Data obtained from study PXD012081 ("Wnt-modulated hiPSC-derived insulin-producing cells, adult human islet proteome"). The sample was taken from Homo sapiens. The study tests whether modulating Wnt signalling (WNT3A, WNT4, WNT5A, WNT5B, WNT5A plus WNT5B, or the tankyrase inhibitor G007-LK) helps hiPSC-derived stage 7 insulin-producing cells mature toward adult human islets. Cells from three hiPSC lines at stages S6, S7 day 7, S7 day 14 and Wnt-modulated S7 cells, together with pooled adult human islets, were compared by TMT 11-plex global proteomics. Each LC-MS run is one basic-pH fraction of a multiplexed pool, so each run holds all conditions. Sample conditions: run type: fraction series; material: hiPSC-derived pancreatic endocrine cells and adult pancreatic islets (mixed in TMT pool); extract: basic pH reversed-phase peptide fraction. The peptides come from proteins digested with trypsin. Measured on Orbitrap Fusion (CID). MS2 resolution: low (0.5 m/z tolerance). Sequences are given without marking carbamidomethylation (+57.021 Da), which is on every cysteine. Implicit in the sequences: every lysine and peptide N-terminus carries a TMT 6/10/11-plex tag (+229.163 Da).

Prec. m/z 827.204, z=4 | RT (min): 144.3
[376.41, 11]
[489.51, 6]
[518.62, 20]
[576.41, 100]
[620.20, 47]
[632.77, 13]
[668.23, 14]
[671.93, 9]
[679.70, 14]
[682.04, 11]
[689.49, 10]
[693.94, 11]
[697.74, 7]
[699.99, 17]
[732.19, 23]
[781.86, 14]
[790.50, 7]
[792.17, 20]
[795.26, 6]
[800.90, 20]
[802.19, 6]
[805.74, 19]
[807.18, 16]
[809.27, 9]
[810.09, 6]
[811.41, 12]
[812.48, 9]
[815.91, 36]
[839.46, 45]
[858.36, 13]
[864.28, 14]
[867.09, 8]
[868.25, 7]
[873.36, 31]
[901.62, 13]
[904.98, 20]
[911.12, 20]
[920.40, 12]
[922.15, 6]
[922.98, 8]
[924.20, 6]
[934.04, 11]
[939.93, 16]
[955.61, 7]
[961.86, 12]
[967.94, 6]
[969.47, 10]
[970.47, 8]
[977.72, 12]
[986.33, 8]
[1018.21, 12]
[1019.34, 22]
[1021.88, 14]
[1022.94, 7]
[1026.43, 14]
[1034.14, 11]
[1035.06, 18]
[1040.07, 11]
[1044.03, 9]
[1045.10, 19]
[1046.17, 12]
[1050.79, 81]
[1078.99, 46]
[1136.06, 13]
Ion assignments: 376.41 = y1; 489.51 = y2; 518.62 = b5^2+; 576.41 = y3; 668.23 = b8^2+; 689.49 = y4; 732.19 = b9^2+; 790.50 = y5; 815.91 = y12^2+; 839.46 = b11^2+; 873.36 = y13^2+; 920.40 = b12^2+ or b4; 922.98 = y14^2+; 986.33 = y15^2+; 1078.99 = y17^2+; 1136.06 = y18^2+
Possible identities:
* GIYKDDIAQVDYVEPSQNTISLK, carrying a sodium ion in place of a proton (+21.982 Da) at an undetermined site [90%]
Taxon: Homo sapiens
Precursor neutral mass: 3304.787 Da